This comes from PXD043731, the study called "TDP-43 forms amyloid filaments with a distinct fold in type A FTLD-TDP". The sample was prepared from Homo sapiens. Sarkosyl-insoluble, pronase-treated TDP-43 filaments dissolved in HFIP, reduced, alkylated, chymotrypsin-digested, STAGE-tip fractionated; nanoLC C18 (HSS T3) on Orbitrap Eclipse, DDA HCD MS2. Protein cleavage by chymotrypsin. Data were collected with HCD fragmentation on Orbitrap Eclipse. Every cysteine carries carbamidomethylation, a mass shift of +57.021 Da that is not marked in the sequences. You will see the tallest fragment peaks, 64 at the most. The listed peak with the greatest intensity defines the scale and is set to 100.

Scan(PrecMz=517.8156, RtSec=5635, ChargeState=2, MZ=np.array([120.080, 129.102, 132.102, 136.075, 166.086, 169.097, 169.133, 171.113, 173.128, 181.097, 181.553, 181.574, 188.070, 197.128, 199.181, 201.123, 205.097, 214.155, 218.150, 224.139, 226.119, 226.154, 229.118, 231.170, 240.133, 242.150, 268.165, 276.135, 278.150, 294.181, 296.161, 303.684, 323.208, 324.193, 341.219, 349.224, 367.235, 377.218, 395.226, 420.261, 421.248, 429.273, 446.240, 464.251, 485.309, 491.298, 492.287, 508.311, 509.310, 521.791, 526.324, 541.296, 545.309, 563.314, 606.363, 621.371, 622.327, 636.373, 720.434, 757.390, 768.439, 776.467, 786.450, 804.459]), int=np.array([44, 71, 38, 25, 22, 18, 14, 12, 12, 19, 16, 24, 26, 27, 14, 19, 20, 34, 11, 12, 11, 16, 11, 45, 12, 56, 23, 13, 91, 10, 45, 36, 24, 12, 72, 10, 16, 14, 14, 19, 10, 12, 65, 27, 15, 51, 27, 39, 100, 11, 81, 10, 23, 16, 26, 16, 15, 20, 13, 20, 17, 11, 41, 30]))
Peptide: QLVPAPPTVL (99%)
Modifications: none
Mass error: -0.5 ppm
Bond coverage: 6 of 9
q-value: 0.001
Peptide ends: one end was not made by the enzyme
Order taken from the database: Q1-L2, P4-A5, P7-T8
Matched peaks: y1+ 132.10, int PA 169.10, int VP-CO 169.13, int TV-CO 173.13, int VP 197.13, int TV 201.12, a2+ 214.16, b2-H2O+ 224.14, y2+ 231.17, b2+ 242.15, int VPA 268.17, int PPT-H2O 278.15, int PPT 296.16, b3-H2O+ 323.21, b3-NH3+ 324.19, b3+ 341.22, int PPTV 395.23, b4-H2O+ 420.26, b4-NH3+ 421.25, y4+ 429.27, int PAPPT 464.25, b5-H2O+ 491.30, b5-NH3+ 492.29, y5-H2O+ 508.31, b5+ 509.31, y5+ 526.32, b6+ 606.36, a8+ 776.47, b8-H2O+ 786.45, b8+ 804.46